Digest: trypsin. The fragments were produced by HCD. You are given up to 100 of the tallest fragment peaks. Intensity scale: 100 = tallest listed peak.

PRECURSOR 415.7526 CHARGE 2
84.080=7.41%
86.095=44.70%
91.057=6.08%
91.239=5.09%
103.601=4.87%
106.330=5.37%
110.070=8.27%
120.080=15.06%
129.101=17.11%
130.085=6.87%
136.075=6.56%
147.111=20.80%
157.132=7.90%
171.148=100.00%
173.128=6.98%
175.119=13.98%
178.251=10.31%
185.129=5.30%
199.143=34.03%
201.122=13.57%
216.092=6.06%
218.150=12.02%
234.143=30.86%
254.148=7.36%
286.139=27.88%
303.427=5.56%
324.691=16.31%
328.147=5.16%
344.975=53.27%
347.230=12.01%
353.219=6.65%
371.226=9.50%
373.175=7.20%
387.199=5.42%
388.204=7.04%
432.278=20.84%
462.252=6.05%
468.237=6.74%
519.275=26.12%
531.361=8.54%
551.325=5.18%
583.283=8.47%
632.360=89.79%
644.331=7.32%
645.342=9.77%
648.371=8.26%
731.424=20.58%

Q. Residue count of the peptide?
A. Number of residues: 8.

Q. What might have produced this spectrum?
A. VVLGDLSK - confident, 99%

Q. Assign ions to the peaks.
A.
- 84.08: K-NH3 immonium
- 86.10: L/I immonium
- 129.10: y1-H2O
- 130.09: y1-NH3
- 147.11: y1
- 171.15: a2
- 173.13: int. LS-CO
- 199.14: b2
- 201.12: int. LS
- 234.14: y2
- 286.14: int. LGD
- 347.23: y3
- 462.25: y4
- 519.28: y5
- 632.36: y6
- 731.42: y7

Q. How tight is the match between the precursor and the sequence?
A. Using the theoretical m/z of 415.7527, one obtains an error of -0.3 ppm.

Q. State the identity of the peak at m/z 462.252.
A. At m/z 462.252: y4, corresponding to the last 4 residues (DLSK), charge 1+.

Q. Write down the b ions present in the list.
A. b2.

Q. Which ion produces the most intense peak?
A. For m/z 171.148, the assignment is a2: the first 2 residues (VV), charge 1+, minus CO.